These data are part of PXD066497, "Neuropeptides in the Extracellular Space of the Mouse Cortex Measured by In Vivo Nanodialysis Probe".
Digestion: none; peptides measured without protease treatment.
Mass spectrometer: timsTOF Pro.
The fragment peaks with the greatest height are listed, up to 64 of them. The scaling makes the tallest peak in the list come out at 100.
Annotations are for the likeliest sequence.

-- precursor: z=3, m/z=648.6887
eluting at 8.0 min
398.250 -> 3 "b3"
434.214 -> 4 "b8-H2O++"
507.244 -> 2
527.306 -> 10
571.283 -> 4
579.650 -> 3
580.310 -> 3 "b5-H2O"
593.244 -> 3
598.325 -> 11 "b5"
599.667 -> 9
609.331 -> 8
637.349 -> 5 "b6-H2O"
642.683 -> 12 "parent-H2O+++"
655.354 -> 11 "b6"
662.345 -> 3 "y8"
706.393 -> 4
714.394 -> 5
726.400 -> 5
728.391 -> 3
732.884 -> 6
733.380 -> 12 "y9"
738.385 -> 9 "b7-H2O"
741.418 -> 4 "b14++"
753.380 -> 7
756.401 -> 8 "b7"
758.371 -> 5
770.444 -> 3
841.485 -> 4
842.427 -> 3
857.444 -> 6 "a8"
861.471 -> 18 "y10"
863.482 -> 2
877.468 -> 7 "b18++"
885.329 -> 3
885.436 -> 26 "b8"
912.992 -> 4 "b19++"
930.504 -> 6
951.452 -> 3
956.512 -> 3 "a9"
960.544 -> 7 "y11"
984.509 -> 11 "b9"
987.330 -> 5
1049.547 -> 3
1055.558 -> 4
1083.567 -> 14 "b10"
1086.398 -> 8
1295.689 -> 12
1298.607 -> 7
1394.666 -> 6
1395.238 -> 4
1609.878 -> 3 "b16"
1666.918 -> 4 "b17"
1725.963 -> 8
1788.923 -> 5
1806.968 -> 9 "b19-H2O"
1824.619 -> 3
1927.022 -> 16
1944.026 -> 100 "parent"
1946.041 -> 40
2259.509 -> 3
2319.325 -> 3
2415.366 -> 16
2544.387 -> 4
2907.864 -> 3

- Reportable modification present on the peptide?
  None.

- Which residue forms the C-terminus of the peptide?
  T = threonine.

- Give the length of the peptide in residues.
  Length: 20 residues.

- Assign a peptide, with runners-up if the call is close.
  RIQEAGTEVVKAKAGAGSAT
Probability: 99%

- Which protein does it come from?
  Malate dehydrogenase, mitochondrial (Mdh2, P08249), residues 229 to 248.